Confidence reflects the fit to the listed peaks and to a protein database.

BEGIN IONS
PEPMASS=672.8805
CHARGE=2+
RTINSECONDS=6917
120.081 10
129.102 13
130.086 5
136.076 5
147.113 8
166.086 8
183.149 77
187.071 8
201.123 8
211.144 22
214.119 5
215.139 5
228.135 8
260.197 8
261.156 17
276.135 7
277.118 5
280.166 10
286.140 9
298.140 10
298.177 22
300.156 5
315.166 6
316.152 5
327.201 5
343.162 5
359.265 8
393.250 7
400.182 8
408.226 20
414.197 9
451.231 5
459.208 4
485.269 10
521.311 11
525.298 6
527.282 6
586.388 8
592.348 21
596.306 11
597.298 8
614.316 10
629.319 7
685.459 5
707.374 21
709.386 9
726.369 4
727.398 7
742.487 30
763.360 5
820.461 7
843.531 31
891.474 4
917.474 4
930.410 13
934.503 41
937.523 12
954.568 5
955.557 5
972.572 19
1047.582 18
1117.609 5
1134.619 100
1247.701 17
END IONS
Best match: PISINIDALFNK (99%)
Molecular formula: C62H101N15O18
Calculated monoisotopic mass: 1343.7449 Da
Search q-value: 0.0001
Measured neutral mass: 1343.746 Da
Order not shown by the fragments: none
Peak identities: 120.081 (imm(F)), 129.102 (y1-H2O), 130.086 (y1-NH3), 147.113 (y1), 183.149 (a2), 187.071 (int DA), 201.123 (int IS), 211.144 (b2), 228.135 (int IN), 261.156 (y2), 280.166 (b3-H2O), 298.177 (b3), 300.156 (int IDA), 315.166 (int SIN), 343.162 (int NID), 393.250 (b4-H2O), 408.226 (y3), 414.197 (int NIDA), 521.311 (y4), 525.298 (b5), 592.348 (y5), 707.374 (y6), 820.461 (y7), 917.474 (y8-NH3), 934.503 (y8), 1047.582 (y9), 1134.619 (y10), 1247.701 (y11)

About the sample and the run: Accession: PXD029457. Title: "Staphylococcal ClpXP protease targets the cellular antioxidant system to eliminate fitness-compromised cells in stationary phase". Sample origin: Staphylococcus aureus. Proteins were cut into peptides with trypsin. Spectrometer: Orbitrap Fusion Lumos.